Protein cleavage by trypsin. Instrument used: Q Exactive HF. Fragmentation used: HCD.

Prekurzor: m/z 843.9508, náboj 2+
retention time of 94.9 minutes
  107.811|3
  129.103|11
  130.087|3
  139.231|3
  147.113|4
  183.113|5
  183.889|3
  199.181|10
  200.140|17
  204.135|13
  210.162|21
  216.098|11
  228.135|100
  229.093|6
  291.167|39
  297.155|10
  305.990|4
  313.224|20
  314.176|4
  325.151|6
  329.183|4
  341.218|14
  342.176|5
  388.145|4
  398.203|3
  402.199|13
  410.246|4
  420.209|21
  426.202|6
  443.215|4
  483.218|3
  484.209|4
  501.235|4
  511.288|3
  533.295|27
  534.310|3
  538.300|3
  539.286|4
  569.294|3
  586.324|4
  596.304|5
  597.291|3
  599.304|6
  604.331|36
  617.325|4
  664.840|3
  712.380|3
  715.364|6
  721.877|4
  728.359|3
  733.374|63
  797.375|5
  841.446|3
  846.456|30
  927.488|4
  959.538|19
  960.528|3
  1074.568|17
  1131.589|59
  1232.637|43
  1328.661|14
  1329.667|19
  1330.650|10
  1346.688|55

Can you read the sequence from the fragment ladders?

Precursor: m/z 843.9508; charge: 2+; neutral mass: 1685.887 Da.

y series, read from the C-terminus, beginning at water plus a proton (19.018):
y1 147.113: +128.095 = K
y2 204.135: +57.022 = G
y3 291.167: +87.032 = S
y4 420.209: +129.042 = E
y5 533.295: +113.086 = L/I
y6 604.331: +71.036 = A
y7 733.374: +129.043 = E
y8 846.456: +113.082 = L/I
y9 959.538: +113.082 = L/I
y10 1074.568: +115.030 = D
y11 1131.589: +57.021 = G
y12 1232.637: +101.048 = T
y13 1346.688: +114.051 = N
What remains between the final y ion and the whole peptide (MH+)? 340.21 = an unresolved gap

b ions in order from the N-terminus, measured from a proton (1.007):
b(n) 228.135: +227.128 = perhaps A + R, or L/I + N, or Q + V (order unknown)
b(n) 341.218: +113.083 = L/I
b(n) 728.359: +387.141 = an unresolved gap
b(n) 841.446: +113.087 = L/I

These singly charged ions give only part of the sequence: (227.128 Da)LNTGDLLEALESGK. Leu and Ile weigh the same, so both are written L.

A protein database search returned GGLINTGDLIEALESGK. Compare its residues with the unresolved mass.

227.128: GGL, 227.127 by calculation
Peptide mass: 1685.884 Da (calculated).

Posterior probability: 0.99
Marked peaks:
mz,ion
129.103,y(1)-H2O
130.087,y(1)-NH3
147.113,y(1)
200.140,a(3)
204.135,y(2)
216.098,int. NT
228.135,b(3)
291.167,y(3)
313.224,a(4)
329.183,int. INT
341.218,b(4)
388.145,int. NTGD
402.199,y(4)-H2O
420.209,y(4)
443.215,int. EALE
533.295,y(5)
538.300,b(6)-H2O
539.286,b(6)-NH3
586.324,y(6)-H2O
596.304,b(7)-NH3
604.331,y(6)
664.840,y(13)-H2O 2+
715.364,y(7)-H2O
721.877,y(14)-NH3 2+
728.359,b(8)
733.374,y(7)
841.446,b(9)
846.456,y(8)
959.538,y(9)
1074.568,y(10)
1131.589,y(11)
1232.637,y(12)
1328.661,y(13)-H2O
1329.667,y(13)-NH3
1346.688,y(13)